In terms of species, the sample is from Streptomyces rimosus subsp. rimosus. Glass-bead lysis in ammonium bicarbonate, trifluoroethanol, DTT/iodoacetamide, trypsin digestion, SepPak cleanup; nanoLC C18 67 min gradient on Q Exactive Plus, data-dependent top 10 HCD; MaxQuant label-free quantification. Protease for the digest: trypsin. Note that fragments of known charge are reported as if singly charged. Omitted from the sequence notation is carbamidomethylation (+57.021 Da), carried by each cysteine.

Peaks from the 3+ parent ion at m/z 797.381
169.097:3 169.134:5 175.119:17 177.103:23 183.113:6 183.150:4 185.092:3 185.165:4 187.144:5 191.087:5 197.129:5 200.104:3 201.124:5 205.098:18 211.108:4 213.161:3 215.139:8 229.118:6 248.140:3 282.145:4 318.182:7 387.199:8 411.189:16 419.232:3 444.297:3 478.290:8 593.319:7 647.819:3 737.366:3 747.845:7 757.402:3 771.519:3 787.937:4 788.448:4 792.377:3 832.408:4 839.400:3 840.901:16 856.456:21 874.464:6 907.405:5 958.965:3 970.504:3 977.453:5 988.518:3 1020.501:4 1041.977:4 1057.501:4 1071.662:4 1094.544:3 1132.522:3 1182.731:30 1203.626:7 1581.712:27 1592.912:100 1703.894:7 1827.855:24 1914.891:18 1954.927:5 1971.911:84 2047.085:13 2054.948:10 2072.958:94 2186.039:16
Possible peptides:
#1 GFLTGSFVSAEQELSEDDFRR, 0.99
Mods: none
Calculated mass: 2389.1186 Da
Matched intensity: 56%
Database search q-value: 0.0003
Stretches of unproven order: G1-F2, A10-D17, F19-R20
Marked peaks: 175.119 y1+, 478.290 y3+, 593.319 y4+, 747.845 y12++, 1581.712 y13+, 840.901 y14++, 1827.855 y15+, 1914.891 y16+, 1971.911 y17+, 2072.958 y18+, 2186.039 y19+, 205.098 b2+, 318.182 b3+, 419.232 b4+, 977.453 y17-H2O++, 2054.948 y18-H2O+, 177.103 a2+, 183.113 int LS-H2O, 187.144 int LT-CO, 197.129 int LT-H2O, 201.124 int LS, 215.139 int LT